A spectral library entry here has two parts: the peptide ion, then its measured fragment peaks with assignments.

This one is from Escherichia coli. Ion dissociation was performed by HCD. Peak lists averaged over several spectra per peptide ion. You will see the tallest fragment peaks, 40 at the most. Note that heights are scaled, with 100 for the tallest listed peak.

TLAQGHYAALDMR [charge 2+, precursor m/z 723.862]
101.071 : 10 (immonium Q)
110.072 : 13 (immonium H)
120.081 : 39
129.102 : 19
136.076 : 75 (immonium Y)
147.113 : 9
175.119 : 31 (y1)
187.144 : 52 (a2)
203.102 : 19
215.139 : 34 (b2)
231.095 : 16
251.150 : 15
283.143 : 96
286.176 : 7 (b3)
306.159 : 100 (y2)
311.138 : 42
394.178 : 14 (int AQGH)
412.186 : 12
488.737 : 7 (y8^2+)
532.255 : 21
580.320 : 8 (a6)
605.307 : 9 (y5)
608.315 : 9 (b6)
616.796 : 19 (y11^2+)
619.287 : 55
676.344 : 22 (y6)
734.314 : 10
771.380 : 7 (b7)
791.336 : 36
839.406 : 31 (y7)
847.352 : 9
906.361 : 88
976.468 : 14 (y8)
1017.391 : 8
1033.487 : 32 (y9)
1035.402 : 36
1136.452 : 64
1141.566 : 13 (b11)
1161.547 : 9 (y10)
1232.585 : 13 (y11)
Estimated confidence: 99%

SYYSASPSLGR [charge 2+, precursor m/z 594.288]
84.045 : 4
84.081 : 7
86.097 : 17 (immonium L/I)
87.056 : 4
101.071 : 3
102.055 : 4
110.072 : 17
120.081 : 12
124.424 : 12
124.433 : 10
124.441 : 10
124.446 : 5
124.454 : 10
124.464 : 6
124.474 : 12
124.482 : 12
124.500 : 17
124.511 : 13
124.530 : 8
129.102 : 12
130.086 : 7
136.076 : 86 (immonium Y)
143.118 : 5 (int LG-28)
147.113 : 10
171.113 : 4 (int LG)
175.119 : 12 (y1)
178.086 : 6
215.139 : 4
223.107 : 100 (a2)
233.092 : 6 (b2-18)
249.124 : 5
251.102 : 33 (b2)
301.784 : 19
304.129 : 4
356.069 : 3
529.309 : 25 (y5)
616.341 : 24 (y6)
687.379 : 21 (y7)
774.410 : 42 (y8)
937.472 : 25 (y9)
Estimated confidence: 99%

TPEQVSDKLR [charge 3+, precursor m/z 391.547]
102.055 : 21 (immonium E)
104.053 : 8
110.072 : 26
115.087 : 51
120.081 : 24
129.103 : 64
130.087 : 12
136.076 : 35
147.113 : 15
155.082 : 9
158.093 : 8 (y1-17)
171.113 : 17 (a2)
173.092 : 10
175.119 : 60 (y1)
183.113 : 16
185.165 : 11
199.108 : 19 (b2)
200.140 : 9 (y3-17^2+)
201.088 : 16
227.103 : 16 (int PE)
232.141 : 8
240.098 : 11 (int EQ-18)
258.109 : 8 (int EQ)
288.204 : 18 (y2)
351.862 : 7
355.161 : 17 (int PEQ)
357.865 : 100 (y9^3+)
414.242 : 10 (y7-18^2+)
414.733 : 17 (y7-17^2+)
416.301 : 11 (y3)
454.229 : 8 (int PEQV)
478.762 : 29 (y8-18^2+)
487.767 : 18 (y8^2+)
531.326 : 15 (y4)
536.294 : 39 (y9^2+)
538.241 : 23
618.358 : 31 (y5)
717.426 : 21 (y6)
845.486 : 12 (y7)
974.530 : 7 (y8)
Estimated confidence: 99%

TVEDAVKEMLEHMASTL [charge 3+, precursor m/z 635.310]
101.071 : 7
104.053 : 2 (immonium M)
110.072 : 19 (immonium H)
128.107 : 5
129.102 : 11
132.102 : 22 (y1)
173.128 : 100 (a2)
189.087 : 4 (int ST)
201.123 : 26 (b2)
215.139 : 3 (y2-18)
233.149 : 8 (y2)
245.077 : 3 (int ED)
284.161 : 3
298.103 : 3 (int EDA-18)
316.114 : 10 (int EDA)
369.178 : 3
498.221 : 3 (b5-18)
516.231 : 3 (b5)
527.255 : 3
582.772 : 5
591.777 : 11
631.308 : 4
657.298 : 5
659.316 : 3 (y6)
672.313 : 3
677.836 : 3
683.811 : 3
691.834 : 13 (b12^2+)
692.821 : 7
727.327 : 4
757.356 : 4 (b13^2+)
769.352 : 2
792.870 : 5 (b14^2+)
827.382 : 5 (b15-18^2+)
852.398 : 3 (y15^2+)
852.904 : 4 (y15^2+ isotope)
872.432 : 2 (b8)
970.450 : 4
1045.478 : 3
1245.604 : 4 (b11)
Estimated confidence: 99%